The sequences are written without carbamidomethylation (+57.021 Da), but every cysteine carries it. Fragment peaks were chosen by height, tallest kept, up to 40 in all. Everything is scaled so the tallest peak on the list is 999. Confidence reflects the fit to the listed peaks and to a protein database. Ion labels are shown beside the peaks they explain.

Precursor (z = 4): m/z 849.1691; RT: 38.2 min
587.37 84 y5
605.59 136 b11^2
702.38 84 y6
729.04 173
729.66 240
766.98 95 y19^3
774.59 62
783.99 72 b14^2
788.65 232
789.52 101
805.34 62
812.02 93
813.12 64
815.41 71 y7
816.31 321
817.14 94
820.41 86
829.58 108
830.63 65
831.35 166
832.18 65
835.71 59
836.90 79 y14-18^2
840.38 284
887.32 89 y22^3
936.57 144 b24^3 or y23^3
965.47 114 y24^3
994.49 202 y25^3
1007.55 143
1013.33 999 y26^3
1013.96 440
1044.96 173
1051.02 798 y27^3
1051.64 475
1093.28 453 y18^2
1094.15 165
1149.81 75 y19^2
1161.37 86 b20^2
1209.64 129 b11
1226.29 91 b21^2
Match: DQLGSSFHSHLPEMHIFQTEEKIDNQVVK, confident, 99%
Modified residues: none
Theoretical neutral mass: 3392.6459 Da
Intensity explained: 51%
Cleavages seen: 13 of 28
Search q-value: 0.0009
Measured neutral mass: 3392.647 Da
Residues whose order the peaks leave open: D1-Q2, S6-F7, H8-H10, P12-M14, H15-E20, N25-K29

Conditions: The instrument in this experiment was Orbitrap Fusion ETD; ions were fragmented by CID. Fragments were measured at unit resolution, so match them within 0.5 m/z. Source: synthetic peptides.